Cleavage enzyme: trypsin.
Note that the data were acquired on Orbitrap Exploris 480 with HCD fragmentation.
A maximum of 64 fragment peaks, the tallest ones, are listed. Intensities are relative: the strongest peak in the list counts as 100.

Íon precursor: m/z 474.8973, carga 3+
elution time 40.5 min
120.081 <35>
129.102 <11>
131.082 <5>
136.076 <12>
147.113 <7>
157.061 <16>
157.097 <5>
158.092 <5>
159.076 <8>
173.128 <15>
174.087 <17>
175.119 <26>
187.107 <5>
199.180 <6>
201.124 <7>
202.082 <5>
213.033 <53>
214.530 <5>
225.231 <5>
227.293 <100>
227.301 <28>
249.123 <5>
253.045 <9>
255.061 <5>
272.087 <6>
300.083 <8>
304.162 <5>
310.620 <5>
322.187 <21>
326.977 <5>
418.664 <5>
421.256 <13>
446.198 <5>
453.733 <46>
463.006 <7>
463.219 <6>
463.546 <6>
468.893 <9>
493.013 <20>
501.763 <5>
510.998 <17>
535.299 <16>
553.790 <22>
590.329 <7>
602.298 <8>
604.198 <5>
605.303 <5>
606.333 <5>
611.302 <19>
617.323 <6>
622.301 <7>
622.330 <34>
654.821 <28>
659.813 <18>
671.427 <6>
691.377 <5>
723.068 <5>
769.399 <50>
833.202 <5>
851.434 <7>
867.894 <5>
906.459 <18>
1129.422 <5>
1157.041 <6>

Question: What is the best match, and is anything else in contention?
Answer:
1. NSDSLHFSNVFR, secure, 99%

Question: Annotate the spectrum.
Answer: {"y1": 175.12, "y2": 322.19, "y3": 421.26, "y4": 535.30, "y5": 622.33, "y6": 769.40, "y7": 906.46, "y7^2": 453.73, "y9^2": 553.79, "y10^2": 611.30, "y11^2": 654.82, "b2": 202.08, "y1-NH3": 158.09, "y5-NH3": 605.30, "y8-NH3^2": 501.76, "y10-H2O^2": 602.30, "b3-NH3": 300.08, "a2": 174.09, "precursor-H2O^3": 468.89, "internal SL-CO": 173.13, "internal SL": 201.12, "imm F": 120.08}